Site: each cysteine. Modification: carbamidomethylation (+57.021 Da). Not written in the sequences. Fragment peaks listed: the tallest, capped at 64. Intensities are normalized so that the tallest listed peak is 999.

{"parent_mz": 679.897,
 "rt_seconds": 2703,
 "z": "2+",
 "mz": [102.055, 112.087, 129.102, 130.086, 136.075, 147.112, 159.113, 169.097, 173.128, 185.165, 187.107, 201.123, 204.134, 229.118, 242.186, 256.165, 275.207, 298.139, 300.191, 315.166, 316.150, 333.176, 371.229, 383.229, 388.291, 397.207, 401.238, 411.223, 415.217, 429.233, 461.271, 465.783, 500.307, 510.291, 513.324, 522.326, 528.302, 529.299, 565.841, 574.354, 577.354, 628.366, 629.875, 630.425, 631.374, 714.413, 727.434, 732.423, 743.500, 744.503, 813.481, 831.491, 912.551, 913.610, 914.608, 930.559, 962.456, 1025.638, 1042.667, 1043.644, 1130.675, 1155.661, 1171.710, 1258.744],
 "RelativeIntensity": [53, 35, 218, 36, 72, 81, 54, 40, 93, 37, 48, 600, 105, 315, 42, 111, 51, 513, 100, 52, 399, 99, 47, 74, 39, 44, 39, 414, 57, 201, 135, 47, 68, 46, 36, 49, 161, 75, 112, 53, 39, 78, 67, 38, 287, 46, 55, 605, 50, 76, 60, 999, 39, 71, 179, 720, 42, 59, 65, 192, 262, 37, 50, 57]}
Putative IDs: {"DLSLVVTGLKEGK": "very strong"}
PTMs: none
Molecular formula: C60H107N15O20
Intensity explained: 82%
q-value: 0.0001
Taxon: Homo sapiens
Interpreted peaks: 102.06 is E immonium, 129.10 is y1-H2O, 130.09 is y1-NH3, 147.11 is y1, 187.11 is y2-NH3, 201.12 is a2, 204.13 is y2, 229.12 is b2, 242.19 is LK internal, 298.14 is b3-H2O, 300.19 is SLV internal, 315.17 is y3-H2O, 316.15 is b3, 333.18 is y3, 371.23 is LKE internal, 401.24 is a4, 411.22 is b4-H2O, 429.23 is b4, 461.27 is y4, 465.78 is y9++, 500.31 is a5, 510.29 is b5-H2O, 513.32 is y10-H2O++, 522.33 is y10++, 528.30 is b5, 565.84 is y11++, 574.35 is y5, 631.37 is y6, 714.41 is y7-H2O, 732.42 is y7, 813.48 is y8-H2O, 831.49 is y8, 912.55 is y9-H2O, 930.56 is y9, 1025.64 is y10-H2O, 1043.64 is y10, 1130.68 is y11, 1155.66 is b11

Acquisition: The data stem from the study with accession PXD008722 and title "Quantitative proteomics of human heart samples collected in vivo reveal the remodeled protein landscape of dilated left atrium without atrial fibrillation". Organism(s): Homo sapiens. Peptides were produced with trypsin as the protease. Fragmentation: HCD; instrument: Q Exactive.